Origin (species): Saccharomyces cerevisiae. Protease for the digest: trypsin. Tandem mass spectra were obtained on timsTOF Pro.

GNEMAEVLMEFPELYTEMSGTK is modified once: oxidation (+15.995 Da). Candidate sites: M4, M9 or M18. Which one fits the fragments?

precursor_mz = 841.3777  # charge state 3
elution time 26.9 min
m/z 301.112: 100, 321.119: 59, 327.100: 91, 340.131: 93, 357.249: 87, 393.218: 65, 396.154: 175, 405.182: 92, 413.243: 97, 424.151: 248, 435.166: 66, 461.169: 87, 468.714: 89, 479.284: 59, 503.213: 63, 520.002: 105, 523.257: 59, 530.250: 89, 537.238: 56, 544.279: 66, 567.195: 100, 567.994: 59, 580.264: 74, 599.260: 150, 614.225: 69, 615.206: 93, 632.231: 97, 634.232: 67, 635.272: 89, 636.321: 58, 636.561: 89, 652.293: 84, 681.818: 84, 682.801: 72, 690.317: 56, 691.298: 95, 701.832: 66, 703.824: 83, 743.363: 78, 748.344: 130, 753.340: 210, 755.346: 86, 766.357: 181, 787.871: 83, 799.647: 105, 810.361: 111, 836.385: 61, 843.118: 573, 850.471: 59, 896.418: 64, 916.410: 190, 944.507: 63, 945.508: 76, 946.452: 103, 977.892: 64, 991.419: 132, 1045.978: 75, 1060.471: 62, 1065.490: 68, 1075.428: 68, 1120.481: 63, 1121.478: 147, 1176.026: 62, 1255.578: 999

The modified site is M9, giving GNEMAEVLM[Oxidation]EFPELYTEMSGTK. For b6 at 632.231, y15²⁺ at 896.418 and y18²⁺ at 1045.978, M9 gives a match and placement on M4 gives none. y7 at 753.340, y8 at 916.410 and y11 at 1255.578 will fit M9 but will not fit M18.

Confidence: 99%
Peak annotations: {"301.112": "b3", "424.151": "int. M[Oxidation]EF", "461.169": "int. EMAE", "503.213": "int. EFPE", "523.257": "y5", "537.238": "int. LM[Oxidation]EF", "614.225": "b6-H2O", "615.206": "b6-NH3", "632.231": "b6", "635.272": "y6-NH3", "652.293": "y6", "701.832": "y12²⁺", "753.340": "y7", "766.357": "y13²⁺", "896.418": "y15²⁺", "916.410": "y8", "991.419": "b9", "1045.978": "y18²⁺", "1120.481": "b10", "1176.026": "y20²⁺", "1255.578": "y11"}